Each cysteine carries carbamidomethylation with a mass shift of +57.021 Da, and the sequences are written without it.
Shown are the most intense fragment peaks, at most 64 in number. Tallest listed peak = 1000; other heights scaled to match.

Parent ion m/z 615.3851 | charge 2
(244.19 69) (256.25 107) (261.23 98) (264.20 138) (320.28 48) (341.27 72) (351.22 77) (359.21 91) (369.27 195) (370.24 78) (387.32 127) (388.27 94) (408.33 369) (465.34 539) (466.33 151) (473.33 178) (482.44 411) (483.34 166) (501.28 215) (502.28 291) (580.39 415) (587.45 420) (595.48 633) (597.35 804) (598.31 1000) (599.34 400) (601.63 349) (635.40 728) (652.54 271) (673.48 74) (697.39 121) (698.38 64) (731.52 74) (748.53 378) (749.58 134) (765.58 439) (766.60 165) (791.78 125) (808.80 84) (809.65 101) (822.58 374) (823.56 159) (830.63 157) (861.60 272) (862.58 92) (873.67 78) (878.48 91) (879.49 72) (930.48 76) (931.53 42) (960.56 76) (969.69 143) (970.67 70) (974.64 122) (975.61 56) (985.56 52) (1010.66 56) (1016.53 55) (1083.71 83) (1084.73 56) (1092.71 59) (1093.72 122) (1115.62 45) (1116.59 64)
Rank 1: AAIILIGLGFNK
Estimated confidence: very strong, 99%
Modifications: none; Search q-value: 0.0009; Observed mass: 1228.756 Da; Order not fixed by the main ion series: A1-I3
Ions assigned: 635.40 y6, 595.48 b6, 465.34 y4, 765.58 b8, 482.44 b5, 748.53 y7, 822.58 b9, 408.33 y3, 861.60 y8, 652.54 b7, 369.27 b4, 483.34 b5 isotope, 766.60 b8 isotope, 823.56 b9 isotope, 466.33 y4 isotope, 969.69 b10, 749.58 y7 isotope, 974.64 y9, 256.25 b3, 261.23 y2, 862.58 y8 isotope, 1083.71 b11, 351.22 b4-H2O, 731.52 y7-NH3, 341.27 a4, 970.67 b10 isotope, 244.19 y2-NH3, 1084.73 b11 isotope, 975.61 y9 isotope

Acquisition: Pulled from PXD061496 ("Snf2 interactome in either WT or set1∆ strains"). The specimen is from Saccharomyces cerevisiae. Sample conditions: material: Snf2-GFP affinity purification; extract: GFP nanobody pull-down, in-gel trypsin digest. Proteins were proteolysed with trypsin. Acquisition instrument: Orbitrap Fusion. MS2 resolution: low (0.5 m/z tolerance).